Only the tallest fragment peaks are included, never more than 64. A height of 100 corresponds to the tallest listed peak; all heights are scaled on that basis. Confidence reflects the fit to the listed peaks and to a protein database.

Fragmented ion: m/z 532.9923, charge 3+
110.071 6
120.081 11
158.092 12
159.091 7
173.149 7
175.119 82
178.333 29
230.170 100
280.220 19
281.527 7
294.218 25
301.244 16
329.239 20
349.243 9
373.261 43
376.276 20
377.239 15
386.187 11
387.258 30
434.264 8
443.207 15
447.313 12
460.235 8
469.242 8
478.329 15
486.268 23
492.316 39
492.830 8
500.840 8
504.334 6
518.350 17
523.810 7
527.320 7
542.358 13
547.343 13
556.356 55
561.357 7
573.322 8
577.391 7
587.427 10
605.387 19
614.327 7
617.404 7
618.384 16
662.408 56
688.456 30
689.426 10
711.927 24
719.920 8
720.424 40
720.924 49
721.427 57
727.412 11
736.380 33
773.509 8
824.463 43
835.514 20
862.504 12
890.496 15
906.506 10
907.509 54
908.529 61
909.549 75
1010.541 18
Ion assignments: {"230.170": "cleaved tag", "175.119": "y1", "556.356": "b5²⁺", "824.463": "y7", "387.258": "b2²⁺", "294.218": "b1²⁺", "711.927": "b8²⁺", "486.268": "y4", "1010.541": "y8", "158.092": "y1-NH3", "727.412": "y6", "587.427": "b1", "469.242": "y4-NH3", "773.509": "b2", "614.327": "y5", "159.091": "immonium W", "527.320": "prec-NH3³⁺"}
Putative IDs:
* (tmt)-K(tmt)WPLQPVDR: 99%
Modifications: a TMT 6/10/11-plex tag on the N-terminus and a TMT 6/10/11-plex tag on K1
Elemental formula: C69[13C]8H123N17[15N]2O17
Calculated monoisotopic mass: 1595.9553 Da
Explained intensity: 33%
Cleavages seen: 6 of 8
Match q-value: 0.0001
Source protein: Ribosomal RNA-processing protein 8 (RRP8, O43159)
Neutral mass: 1595.955 Da
Apparently also in the isolation window: (tmt)-VYLGPMR (2+), giving y4 460.235, y5 573.322, b3 605.387, b4 662.408, y6 736.380, b6 890.496

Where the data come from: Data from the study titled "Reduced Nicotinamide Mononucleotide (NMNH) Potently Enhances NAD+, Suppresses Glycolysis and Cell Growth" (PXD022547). organism=Homo sapiens. Sample details: material: cultured cells. The sample was digested using trypsin. Instrument: Orbitrap Fusion Lumos; fragmentation: HCD.